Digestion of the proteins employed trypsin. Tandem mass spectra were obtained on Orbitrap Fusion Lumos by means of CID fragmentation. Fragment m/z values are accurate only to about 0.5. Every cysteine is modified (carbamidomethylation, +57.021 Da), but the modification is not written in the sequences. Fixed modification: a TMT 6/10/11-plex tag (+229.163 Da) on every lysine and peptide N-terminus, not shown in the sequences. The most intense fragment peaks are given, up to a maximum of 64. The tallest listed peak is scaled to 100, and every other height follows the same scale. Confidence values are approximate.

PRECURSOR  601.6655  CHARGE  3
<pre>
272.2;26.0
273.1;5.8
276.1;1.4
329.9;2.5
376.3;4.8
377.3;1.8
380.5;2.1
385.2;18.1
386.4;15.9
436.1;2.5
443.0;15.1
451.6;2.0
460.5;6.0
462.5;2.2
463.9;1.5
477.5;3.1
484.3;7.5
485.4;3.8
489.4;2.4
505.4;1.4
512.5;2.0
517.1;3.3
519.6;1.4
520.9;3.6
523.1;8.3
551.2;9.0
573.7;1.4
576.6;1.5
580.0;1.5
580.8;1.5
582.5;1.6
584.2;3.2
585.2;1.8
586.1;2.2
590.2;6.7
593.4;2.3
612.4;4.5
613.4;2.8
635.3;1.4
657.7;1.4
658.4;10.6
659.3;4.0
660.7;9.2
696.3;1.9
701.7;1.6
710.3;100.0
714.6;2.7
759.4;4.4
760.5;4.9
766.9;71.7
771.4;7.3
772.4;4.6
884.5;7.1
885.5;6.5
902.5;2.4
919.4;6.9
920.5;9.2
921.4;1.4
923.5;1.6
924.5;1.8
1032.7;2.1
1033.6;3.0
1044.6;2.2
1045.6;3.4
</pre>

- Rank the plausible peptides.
  EGNQLLCFQVLPR
How sure: confident, 99%
Other candidates: -

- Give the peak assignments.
  272.2	y2
385.2	y3
484.3	y4
612.4	y5
759.4	y6
380.5	y6^2+
919.4	y7
1032.7	y8
658.4	b4
771.4	b5
884.5	b6
443.0	b6^2+
1044.6	b7
523.1	b7^2+
660.7	b9^2+
710.3	b10^2+
659.3	b4 isotope
772.4	b5 isotope

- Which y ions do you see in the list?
  y2, y3, y4, y5, y6, y7 and y8.